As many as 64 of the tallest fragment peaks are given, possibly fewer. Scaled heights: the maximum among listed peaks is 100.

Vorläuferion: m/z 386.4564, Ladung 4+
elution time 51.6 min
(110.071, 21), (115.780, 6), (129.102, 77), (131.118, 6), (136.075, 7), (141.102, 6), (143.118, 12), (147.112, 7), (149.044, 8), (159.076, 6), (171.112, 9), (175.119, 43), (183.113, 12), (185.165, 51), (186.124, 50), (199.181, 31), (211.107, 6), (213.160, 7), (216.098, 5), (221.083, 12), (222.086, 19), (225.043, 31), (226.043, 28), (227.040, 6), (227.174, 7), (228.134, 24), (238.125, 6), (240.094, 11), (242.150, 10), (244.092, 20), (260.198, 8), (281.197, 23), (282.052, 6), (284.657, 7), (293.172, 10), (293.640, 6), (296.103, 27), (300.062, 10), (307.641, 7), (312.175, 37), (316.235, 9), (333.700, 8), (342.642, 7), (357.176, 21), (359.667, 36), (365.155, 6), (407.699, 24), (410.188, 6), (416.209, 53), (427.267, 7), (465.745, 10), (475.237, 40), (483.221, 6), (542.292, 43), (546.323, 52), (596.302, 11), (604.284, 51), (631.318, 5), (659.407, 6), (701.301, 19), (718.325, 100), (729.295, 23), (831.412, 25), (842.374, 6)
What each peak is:
110.071: imm H
136.075: imm Y
141.102: b3-H2O++
143.118: internal AV-CO
171.112: internal AV
175.119: y1
185.165: internal VL-CO
186.124: b2
213.160: internal VL
216.098: internal QD-CO
228.134: internal LN
238.125: y3++
242.150: internal IQ
244.092: internal QD
281.197: b3-H2O
293.640: y4-H2O++
312.175: y2
357.176: internal IQD
359.667: y5++
407.699: y6-NH3++
416.209: y6++
427.267: b4
465.745: y7++
475.237: y3
542.292: b5
596.302: b6-NH3
604.284: y4
701.301: y5-NH3
718.325: y5
831.412: y6
Assignment: GKIQDAVLNEYHR
Estimated confidence: near certain, 99%
Theoretical neutral mass: 1541.7950 Da | Mass error: +0.9 ppm | Intensity explained: 62% | Cleavages seen: 10 of 12 | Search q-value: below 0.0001 | Species: Bacillus subtilis | Observed mass: 1541.796 Da

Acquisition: The study covers Escherichia coli and Bacillus subtilis subsp. subtilis 6051-HGW. Conditions of this sample: strain: ATCC 6051; material: cells; medium: Bacillus minimal medium with glucose; treatment: glucose-2-13C labeling; dose: 0% 13C2 glucose (natural abundance). The proteins underwent trypsin digestion. These are HCD spectra acquired on Q Exactive Plus.